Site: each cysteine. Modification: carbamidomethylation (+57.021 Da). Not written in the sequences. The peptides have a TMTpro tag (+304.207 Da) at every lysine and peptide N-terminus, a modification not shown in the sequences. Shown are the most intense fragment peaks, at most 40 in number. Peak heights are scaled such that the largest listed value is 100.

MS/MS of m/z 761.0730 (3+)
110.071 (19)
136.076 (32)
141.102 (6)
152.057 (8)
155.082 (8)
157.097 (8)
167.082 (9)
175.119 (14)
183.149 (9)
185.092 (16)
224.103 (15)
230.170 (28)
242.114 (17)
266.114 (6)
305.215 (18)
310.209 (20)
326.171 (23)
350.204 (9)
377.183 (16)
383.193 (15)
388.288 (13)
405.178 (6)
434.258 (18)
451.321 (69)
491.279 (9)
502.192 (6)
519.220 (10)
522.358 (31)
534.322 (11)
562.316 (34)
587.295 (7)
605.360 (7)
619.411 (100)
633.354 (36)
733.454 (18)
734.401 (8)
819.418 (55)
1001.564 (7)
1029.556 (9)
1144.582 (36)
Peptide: EGAAEGPLDPSGYNPAK
Posterior probability: 99%
Modifications: only the fixed ones; Mass error: +3.9 ppm; Intensity explained: 81%; Backbone bonds with an ion: 11 of 16; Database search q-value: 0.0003; From protein: DNA ligase 1 (LIG1, P18858); Location: 254-270; Measured neutral mass: 2280.197 Da
Peak identities: imm Y 136.076, int(GP) 155.082, int(PS-CO) 157.097, int(PS-H2O) 167.082, int(PS) 185.092, int(PSG-H2O) 224.103, int(PSG) 242.114, whole tag 305.215, y3^2 310.209, int(PLD) 326.171, int(GPLD) 383.193, int(PSGY) 405.178, b1 434.258, y1 451.321, b2 491.279, int(PSGYN) 519.220, y2 522.358, a3 534.322, b3 562.316, a4 605.360, y3 619.411, b4 633.354, y4 733.454, b6 819.418, a8 1001.564, b8 1029.556, b9 1144.582

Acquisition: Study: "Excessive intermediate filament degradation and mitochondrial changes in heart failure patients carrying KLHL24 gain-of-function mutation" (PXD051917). Taxonomy: Homo sapiens. Cleavage enzyme: trypsin. Spectra were acquired by HCD fragmentation; the instrument was Orbitrap Exploris 480.